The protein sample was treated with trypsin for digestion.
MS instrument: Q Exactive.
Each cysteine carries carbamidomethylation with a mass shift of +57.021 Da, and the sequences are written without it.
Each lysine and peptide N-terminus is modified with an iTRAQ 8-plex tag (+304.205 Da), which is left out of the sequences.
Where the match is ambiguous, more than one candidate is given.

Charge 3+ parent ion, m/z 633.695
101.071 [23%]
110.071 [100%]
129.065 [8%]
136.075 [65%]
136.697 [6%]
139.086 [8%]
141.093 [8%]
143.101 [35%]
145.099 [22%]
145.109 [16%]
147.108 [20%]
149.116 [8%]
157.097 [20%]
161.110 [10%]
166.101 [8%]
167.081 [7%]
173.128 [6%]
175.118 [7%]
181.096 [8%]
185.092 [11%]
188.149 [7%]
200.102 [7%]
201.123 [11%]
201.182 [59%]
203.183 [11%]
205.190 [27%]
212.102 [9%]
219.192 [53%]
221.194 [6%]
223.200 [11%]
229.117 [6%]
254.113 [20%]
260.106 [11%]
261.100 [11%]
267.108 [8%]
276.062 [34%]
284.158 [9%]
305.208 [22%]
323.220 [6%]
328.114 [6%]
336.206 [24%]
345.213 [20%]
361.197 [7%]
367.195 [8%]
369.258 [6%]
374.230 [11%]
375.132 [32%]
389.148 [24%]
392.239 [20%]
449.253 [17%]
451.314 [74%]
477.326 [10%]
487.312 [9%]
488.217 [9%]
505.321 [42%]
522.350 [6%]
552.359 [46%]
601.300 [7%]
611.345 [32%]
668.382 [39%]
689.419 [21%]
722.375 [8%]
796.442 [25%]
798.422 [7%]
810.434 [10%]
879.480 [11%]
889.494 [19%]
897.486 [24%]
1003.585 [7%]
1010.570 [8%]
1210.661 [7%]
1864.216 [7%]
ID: SLYQTIAEHTK
Chance of being right: 0.99
Chemical formula: C71[13C]14H139N21[15N]2O25
Monoisotopic mass: 1898.0723 Da
Matched intensity: 46%
Bond coverage: 9 of 10
From protein: Annexin (A0A9E8JZ64)
Position in protein: 312-322
Measured neutral mass: 1898.063 Da
Peak identities: 101.071 = immonium Q, 110.071 = immonium H, 136.075 = immonium Y, 267.108 = internal EH, 305.208 = intact tag, 336.206 = y3-H2O++, 345.213 = y3++, 392.239 = b1, 451.314 = y1, 477.326 = a2, 487.312 = b2-H2O, 505.321 = b2, 552.359 = y2, 668.382 = b3, 689.419 = y3, 796.442 = b4, 879.480 = b5-H2O, 889.494 = y5, 897.486 = b5, 1010.570 = b6, 1210.661 = b8